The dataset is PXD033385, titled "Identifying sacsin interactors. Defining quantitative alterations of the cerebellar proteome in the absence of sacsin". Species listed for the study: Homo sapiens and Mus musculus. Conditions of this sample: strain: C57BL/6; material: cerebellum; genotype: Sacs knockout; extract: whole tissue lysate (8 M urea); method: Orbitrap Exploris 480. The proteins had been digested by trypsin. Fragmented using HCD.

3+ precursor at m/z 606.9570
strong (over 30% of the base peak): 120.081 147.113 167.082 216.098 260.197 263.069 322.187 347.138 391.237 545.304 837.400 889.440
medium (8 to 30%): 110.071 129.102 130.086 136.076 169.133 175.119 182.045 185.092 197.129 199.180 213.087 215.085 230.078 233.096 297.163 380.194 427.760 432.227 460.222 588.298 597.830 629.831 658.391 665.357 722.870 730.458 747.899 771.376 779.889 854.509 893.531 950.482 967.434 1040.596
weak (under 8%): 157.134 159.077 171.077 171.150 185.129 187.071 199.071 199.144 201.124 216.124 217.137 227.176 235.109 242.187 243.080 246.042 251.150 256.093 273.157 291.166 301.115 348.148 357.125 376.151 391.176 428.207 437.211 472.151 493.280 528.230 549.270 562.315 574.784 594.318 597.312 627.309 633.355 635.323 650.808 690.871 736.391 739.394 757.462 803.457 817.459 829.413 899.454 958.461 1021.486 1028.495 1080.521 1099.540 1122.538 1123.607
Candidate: EMNDAAM(ox)FYTNRVLK [confident, 99%]
Molecular formula: C78H123N21O25S2
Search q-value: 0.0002
Order not shown by the fragments: E1-M2, T10-V13
Labelled peaks: 147.113 y1 | 260.197 y2 | 730.458 y6 | 893.531 y7 | 1040.596 y8 | 594.318 y9^2 | 629.831 y10^2 | 665.357 y11^2 | 722.870 y12^2 | 779.889 y13^2 | 129.102 y1-18 | 130.086 y1-17 | 242.187 y2-18 | 562.315 y9-64^2 | 633.355 y11-64^2 | 690.871 y12-64^2 | 771.376 y13-17^2 | 243.080 b2-18 | 357.125 b3-18 | 472.151 b4-18 | 233.096 a2 | 347.138 a3 | 301.115 NDA internal | 120.081 imm F | 136.076 imm Y
Another precursor seems to contribute: LAEYTDLM(ox)LK (2+), giving 185.129 b2 | 736.391 y6 | 899.454 y7 | 1028.495 y8 | 1099.540 y9